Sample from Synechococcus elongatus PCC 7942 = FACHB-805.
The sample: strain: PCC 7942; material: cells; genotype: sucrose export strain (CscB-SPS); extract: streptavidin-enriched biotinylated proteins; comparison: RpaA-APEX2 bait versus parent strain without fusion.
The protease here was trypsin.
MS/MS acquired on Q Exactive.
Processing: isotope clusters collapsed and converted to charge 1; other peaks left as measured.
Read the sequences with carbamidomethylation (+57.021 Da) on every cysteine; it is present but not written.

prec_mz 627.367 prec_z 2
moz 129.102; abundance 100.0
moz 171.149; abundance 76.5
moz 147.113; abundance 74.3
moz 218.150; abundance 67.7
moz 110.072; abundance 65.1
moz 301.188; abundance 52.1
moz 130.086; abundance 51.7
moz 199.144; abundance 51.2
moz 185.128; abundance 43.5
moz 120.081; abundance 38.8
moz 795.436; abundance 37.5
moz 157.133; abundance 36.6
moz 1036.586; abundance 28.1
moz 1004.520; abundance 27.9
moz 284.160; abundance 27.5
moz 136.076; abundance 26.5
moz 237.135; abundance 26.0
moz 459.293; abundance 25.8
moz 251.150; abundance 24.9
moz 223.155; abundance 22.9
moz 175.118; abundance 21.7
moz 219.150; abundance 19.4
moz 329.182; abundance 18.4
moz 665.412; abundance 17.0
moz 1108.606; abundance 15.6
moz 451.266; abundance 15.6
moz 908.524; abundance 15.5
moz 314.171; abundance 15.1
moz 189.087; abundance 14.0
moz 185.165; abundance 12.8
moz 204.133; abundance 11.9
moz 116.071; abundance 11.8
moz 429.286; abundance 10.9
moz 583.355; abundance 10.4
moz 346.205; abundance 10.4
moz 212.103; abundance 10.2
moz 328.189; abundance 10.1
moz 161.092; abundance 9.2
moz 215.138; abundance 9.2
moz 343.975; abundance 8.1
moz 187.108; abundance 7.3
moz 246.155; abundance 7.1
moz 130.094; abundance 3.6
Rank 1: IAELRPDLQAK [0.99]
Modified residues: none
Molecular formula: C55H96N16O17
Monoisotopic mass: 1252.7139 Da
Intensity explained: 45%
Backbone bonds with an ion: 7 of 10
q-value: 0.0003
Taxon: Synechococcus elongatus
Order not fixed by the main ion series: I1-A2, L4-R5, P6-D7
Annotation: 129.102: y1-H2O; 130.086: y1-NH3; 147.113: y1; 157.133: a2; 185.128: b2; 218.150: y2; 314.171: b3; 329.182: y3-NH3; 346.205: y3; 459.293: y4; 583.355: b5; 795.436: b7; 908.524: b8; 1036.586: b9